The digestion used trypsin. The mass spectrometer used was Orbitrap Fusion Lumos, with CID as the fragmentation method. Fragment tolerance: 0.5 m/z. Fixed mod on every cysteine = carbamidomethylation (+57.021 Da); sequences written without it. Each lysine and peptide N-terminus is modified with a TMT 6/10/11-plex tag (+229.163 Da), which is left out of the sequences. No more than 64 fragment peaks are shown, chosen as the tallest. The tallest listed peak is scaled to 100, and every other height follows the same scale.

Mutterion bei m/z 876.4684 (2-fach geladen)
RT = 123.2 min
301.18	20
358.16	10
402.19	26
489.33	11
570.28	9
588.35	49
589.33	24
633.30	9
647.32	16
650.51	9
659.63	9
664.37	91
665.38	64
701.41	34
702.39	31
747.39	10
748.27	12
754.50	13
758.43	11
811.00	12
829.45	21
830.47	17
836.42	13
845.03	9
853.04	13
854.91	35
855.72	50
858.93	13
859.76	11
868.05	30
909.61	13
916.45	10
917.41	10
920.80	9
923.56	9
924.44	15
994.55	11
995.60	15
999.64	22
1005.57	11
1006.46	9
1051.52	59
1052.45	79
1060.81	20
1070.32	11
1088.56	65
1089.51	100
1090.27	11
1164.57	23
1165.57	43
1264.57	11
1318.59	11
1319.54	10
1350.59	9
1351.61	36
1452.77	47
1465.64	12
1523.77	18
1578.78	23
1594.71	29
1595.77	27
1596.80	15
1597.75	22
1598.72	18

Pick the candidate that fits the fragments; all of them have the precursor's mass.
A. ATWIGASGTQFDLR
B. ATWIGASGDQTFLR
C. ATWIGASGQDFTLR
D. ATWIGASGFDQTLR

Answer: B, ATWIGASGDQTFLR.

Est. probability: 99%
Matched peaks:
301.18	b1
402.19	b2
570.28	b3-H2O
588.35	b3
589.33	b3 13C
647.32	y5-NH3
664.37	y5
701.41	b4
758.43	b5
829.45	b6
836.42	y7
916.45	b7
923.56	y8
994.55	y9
1051.52	y10
1088.56	b9
1164.57	y11
1350.59	y12